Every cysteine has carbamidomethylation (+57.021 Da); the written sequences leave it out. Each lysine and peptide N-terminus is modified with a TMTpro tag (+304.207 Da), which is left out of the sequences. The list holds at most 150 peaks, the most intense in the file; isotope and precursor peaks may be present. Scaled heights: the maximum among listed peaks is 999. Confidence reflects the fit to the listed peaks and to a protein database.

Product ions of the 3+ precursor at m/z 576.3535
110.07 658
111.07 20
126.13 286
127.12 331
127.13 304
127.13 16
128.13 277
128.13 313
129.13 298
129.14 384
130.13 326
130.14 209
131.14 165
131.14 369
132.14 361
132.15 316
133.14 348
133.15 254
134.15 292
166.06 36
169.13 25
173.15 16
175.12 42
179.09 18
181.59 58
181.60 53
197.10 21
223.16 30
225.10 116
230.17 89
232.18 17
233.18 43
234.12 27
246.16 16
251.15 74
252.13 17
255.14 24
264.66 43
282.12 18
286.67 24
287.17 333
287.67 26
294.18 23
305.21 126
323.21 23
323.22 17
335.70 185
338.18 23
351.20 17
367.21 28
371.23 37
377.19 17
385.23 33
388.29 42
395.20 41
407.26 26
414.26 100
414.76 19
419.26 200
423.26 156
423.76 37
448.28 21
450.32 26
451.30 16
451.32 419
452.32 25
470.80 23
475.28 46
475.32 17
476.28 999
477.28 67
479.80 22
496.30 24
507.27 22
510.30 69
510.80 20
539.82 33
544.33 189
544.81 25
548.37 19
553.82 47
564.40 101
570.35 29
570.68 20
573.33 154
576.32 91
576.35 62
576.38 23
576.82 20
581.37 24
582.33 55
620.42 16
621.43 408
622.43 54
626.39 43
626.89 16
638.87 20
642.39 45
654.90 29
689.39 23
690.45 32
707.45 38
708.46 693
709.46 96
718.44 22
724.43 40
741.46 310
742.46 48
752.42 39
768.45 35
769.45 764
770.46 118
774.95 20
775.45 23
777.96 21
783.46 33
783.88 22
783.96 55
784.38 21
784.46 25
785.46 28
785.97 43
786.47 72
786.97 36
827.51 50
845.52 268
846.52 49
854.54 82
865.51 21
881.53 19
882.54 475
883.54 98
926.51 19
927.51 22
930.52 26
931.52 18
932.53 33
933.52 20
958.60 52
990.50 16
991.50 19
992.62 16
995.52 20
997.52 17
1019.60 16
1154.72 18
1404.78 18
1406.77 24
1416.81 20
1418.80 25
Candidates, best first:
* NGPPVIHSGIK - confident, 99%
Chemical formula: C66[13C]14H133N17[15N]4O20 | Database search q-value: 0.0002 | Protein match: Uricase (Uox, P25688) | Neutral mass: 1726.039 Da | Order not fixed by the main ion series: P4-V5
Fragment ions: 476.28 b2, 769.45 b5, 708.46 y4, 110.07 immonium H, 882.54 b6, 451.32 y1, 621.43 y3, 129.14 tag reporter, 131.14 tag reporter, 132.14 tag reporter, 133.14 tag reporter, 127.12 tag reporter, 130.13 tag reporter, 132.15 tag reporter, 128.13 tag reporter, 741.46 a5, 127.13 tag reporter, 129.13 tag reporter, 134.15 tag reporter, 126.13 tag reporter, 128.13 tag reporter, 845.52 y5, 133.15 tag reporter, 130.14 tag reporter, 419.26 b1, 544.33 PPVIH internal, 131.14 tag reporter, 423.26 y5²⁺, 573.33 b3, 305.21 cleaved tag, 770.46 b5 M+1, 225.10 HS internal, 564.40 y2, 414.26 y5-H2O²⁺, 883.54 b6 M+1, 709.46 y4 M+1, 854.54 a6, 251.15 IH internal, 510.30 b7²⁺, 477.28 b2 M+1, 576.35 parent³⁺, 582.33 b9²⁺, 622.43 y3 M+1, 958.60 y6, 827.51 y5-H2O, 846.52 y5 M+1, 742.46 a5 M+1, 553.82 b8²⁺, 626.39 y9²⁺, 395.20 IHSG internal, 752.42 b5-NH3, 423.76 y5²⁺ M+1, 690.45 y4-H2O, 223.16 IH-CO internal, 654.90 y10²⁺, 570.35 parent-H2O³⁺, 407.26 PPVI internal, 544.81 b8-H2O²⁺, 452.32 y1 M+1, 294.18 PPV internal, 338.18 IHS internal, 470.80 y6-H2O²⁺, 479.80 y6²⁺, 448.28 a2, 865.51 b6-NH3, 197.10 HS-CO internal, 638.87 b10²⁺, 510.80 b7²⁺ M+1, 111.07 immonium H M+1, 570.68 parent-H2O³⁺ M+1, 414.76 y5-H2O²⁺ M+1, 282.12 HSG internal, 1154.72 y8, 351.20 GPPV internal, 252.13 GPP internal, 626.89 y9²⁺ M+1, 127.13 tag reporter, 1019.60 b7

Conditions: Sample organism: Mus musculus. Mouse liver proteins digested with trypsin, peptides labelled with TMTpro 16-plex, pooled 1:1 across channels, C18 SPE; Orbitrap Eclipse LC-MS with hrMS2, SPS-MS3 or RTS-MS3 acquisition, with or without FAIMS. Sample conditions: material: liver; mixed channels: liver from 8 mouse strains (129S1/SvImJ, A/J, C57BL/6J, CAST/EiJ, NOD/ShiLtJ, NZO/HlLtJ, PWK/PhJ, WSB/EiJ). Digestion enzyme: trypsin. Precursors were fragmented using HCD; instrument: Orbitrap Eclipse.